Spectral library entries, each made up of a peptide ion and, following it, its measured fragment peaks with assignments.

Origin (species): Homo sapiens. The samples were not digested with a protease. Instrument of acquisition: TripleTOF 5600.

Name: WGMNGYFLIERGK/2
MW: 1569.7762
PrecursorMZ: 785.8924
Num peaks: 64
120.099 29
136.081 67
138.062 21
159.091 40 W immonium
219.145 49
227.094 42
237.104 24
257.204 30
261.167 19
298.157 19
360.243 26
385.179 22
487.237 22
602.350 40
602.361 23 y5
715.403 29
715.419 24
715.435 69
715.449 24 y6
715.467 24
749.332 27
815.322 40
845.495 25 y7-NH3
862.490 35
862.509 67 y7
862.526 36
870.502 22
877.424 30
880.393 28
880.439 51
954.477 27
979.473 49
979.498 21
1025.548 21
1025.573 38 y8
1033.529 28
1080.432 25
1082.574 27
1082.590 38 y9
1082.612 59
1153.527 20
1153.542 19
1187.493 33
1196.607 33
1196.625 56
1196.644 28 y10
1196.685 22
1221.603 20
1223.487 20
1327.691 35 y11
1384.701 23 y12
1497.706 36
1553.750 25
1570.714 81
1570.840 100
1618.808 23
1881.987 28
1905.841 19
1981.013 27
2028.997 21
2078.925 28
2080.755 21
2108.937 21
2415.255 28
Certainty: almost certain, 99%

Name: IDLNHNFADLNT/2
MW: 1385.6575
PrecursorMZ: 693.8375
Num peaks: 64
110.075 15
199.069 12
201.124 25 a2
201.129 14
216.097 43 y2-H2O
216.106 21
229.118 26 b2
229.126 16
234.107 28 y2
234.117 13
252.115 22
330.166 15 y3-NH3
433.156 76
520.738 29 b9++
565.298 11
565.310 20 a5
585.234 11
585.249 11
593.297 20 b5
593.319 15
685.327 36 precursor-NH3++
707.330 16
707.341 19 b6
707.362 35
741.335 11
795.338 12
812.355 20
812.367 32
812.378 16
826.411 23 a7
854.395 20
854.424 27 b7
908.435 15 b8-NH3
925.416 12
925.430 19
925.449 43 b8
925.466 16
927.380 31
927.403 21
927.413 10
1005.452 15
1023.437 11
1023.450 20 b9-NH3
1023.473 16
1040.433 35
1040.459 92
1040.476 100 b9
1040.492 100
1040.532 15
1125.547 16
1125.559 13 a10
1136.508 15
1153.531 28
1153.550 67
1153.569 39 b10
1153.586 51
1153.610 15
1267.530 13
1267.592 22 b11
1267.642 15
1368.593 32
1368.618 22
1368.639 46
1386.676 27
Certainty: almost certain, 99%

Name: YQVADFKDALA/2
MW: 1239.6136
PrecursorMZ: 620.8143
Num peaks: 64
120.082 32 F immonium
129.100 16
129.106 13
136.078 90 Y immonium
181.100 39
213.127 34
217.079 13
217.089 14
244.117 16
244.134 13
275.113 23
276.175 11
286.143 17
292.136 100
354.112 24
354.120 15
361.167 21
391.195 29 b3
391.204 18
428.251 21 KDAL internal
462.232 15 b4
517.300 24 y5
549.199 21
560.278 12
575.309 11
575.329 16
577.264 21 b5
577.276 15
603.255 11
603.279 38
664.355 14
664.365 16 y6
673.341 27
673.352 13
690.350 15
733.374 23
747.358 19
747.372 26
761.379 12 y7-H2O
761.388 21
761.401 19
786.437 12
850.420 42
850.428 21 y8
850.438 29
850.452 25
860.441 20
865.444 15
927.331 11
949.460 11 b8-H2O
949.477 22
949.485 31
949.497 30 y9
949.506 41
949.516 19
949.525 20
949.538 13
1038.478 19
1038.499 12 b9
1074.403 15
1153.498 21
1240.797 18
1241.511 14
1441.604 14
Certainty: almost certain, 99%

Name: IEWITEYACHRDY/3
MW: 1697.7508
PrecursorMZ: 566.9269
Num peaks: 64
120.084 6
136.076 5 Y immonium
159.095 23
187.088 6
203.100 6
215.143 46 a2
231.102 10
243.138 31 b2
255.149 10
257.204 6
272.179 43
288.135 6
298.116 8
300.165 5
300.178 5
316.123 5
429.217 7 b3
453.204 9 y3
579.730 6
590.263 10 y4
590.276 7
693.271 25 y5
693.303 8
728.787 6
728.831 31 y11++
764.293 13
764.309 33 y6
764.323 15
764.335 10
793.825 6
803.440 10
927.336 12
927.362 50
927.382 24 y7
927.396 15
927.408 11
927.429 5
976.393 6
994.417 6
1056.374 7
1056.394 13
1056.421 18 y8
1056.436 10
1157.430 26
1157.449 79
1157.465 51 y9
1270.521 17
1270.535 22
1270.553 9 y10
1438.598 8 y11-H2O
1439.576 12
1456.612 100 y11
1456.735 18
1567.635 8
1567.662 6 y12-H2O
1569.756 7
1585.604 6
1585.660 35 y12
1697.747 33
1697.776 13
1698.431 6
1698.465 6
1698.831 12
1698.897 15
Certainty: almost certain, 99%